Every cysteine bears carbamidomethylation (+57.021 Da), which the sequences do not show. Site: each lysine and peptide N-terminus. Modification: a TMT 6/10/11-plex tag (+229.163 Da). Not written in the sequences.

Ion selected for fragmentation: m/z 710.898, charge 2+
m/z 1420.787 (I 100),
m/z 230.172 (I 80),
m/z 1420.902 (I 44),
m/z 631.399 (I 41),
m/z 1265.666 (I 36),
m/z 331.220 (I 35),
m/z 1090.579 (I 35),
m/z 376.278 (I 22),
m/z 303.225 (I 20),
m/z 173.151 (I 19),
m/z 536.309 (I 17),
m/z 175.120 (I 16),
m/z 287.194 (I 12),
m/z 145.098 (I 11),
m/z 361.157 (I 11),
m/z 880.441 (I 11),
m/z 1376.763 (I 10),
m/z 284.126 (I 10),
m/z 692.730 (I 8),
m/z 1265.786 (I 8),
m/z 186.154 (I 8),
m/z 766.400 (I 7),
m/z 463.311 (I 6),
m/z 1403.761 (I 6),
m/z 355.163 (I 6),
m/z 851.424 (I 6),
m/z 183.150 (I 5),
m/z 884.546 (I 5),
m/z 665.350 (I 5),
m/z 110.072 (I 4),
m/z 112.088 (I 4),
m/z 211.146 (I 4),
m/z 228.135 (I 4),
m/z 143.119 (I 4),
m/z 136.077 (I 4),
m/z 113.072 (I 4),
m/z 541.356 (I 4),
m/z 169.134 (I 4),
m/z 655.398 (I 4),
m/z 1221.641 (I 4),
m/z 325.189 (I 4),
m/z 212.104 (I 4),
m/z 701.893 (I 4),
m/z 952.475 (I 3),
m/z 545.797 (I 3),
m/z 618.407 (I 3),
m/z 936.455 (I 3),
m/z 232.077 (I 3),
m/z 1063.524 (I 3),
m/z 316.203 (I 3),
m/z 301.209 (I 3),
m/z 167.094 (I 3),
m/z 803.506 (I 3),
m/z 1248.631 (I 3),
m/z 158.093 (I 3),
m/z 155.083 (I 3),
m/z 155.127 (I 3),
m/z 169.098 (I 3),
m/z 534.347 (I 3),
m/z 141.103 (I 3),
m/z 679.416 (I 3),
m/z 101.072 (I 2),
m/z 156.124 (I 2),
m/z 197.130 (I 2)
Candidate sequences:
1) TPLNTECK [0.99]
Modified residues: only the fixed ones; Monoisotopic mass: 1419.7797 Da; Matched intensity: 49%; Backbone bonds with an ion: 6 of 7; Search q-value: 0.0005; Neutral mass: 1419.781 Da; Order not fixed by the main ion series: P2-L3
Ions assigned: y1 at 376.278 | y2 at 536.309 | y3 at 665.350 | y4 at 766.400 | y5 at 880.441 | y7 at 1090.579 | y7++ at 545.797 | b1 at 331.220 | b3 at 541.356 | b4 at 655.398 | a1 at 303.225 | p-H2O++ at 701.893 | p at 1420.787 | internal PLN at 325.189 | whole tag at 230.172

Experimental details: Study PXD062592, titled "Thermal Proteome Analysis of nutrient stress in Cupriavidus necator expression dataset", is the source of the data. organism=Cupriavidus necator H16. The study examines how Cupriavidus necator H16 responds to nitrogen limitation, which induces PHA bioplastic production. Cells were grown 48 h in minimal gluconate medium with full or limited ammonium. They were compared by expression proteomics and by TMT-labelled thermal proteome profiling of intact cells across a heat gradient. Sample details: strain: H16; material: cells. Peptides were generated by digestion with trypsin. The measurements were made on Q Exactive. Processing: isotope clusters collapsed and converted to charge 1; other peaks left as measured.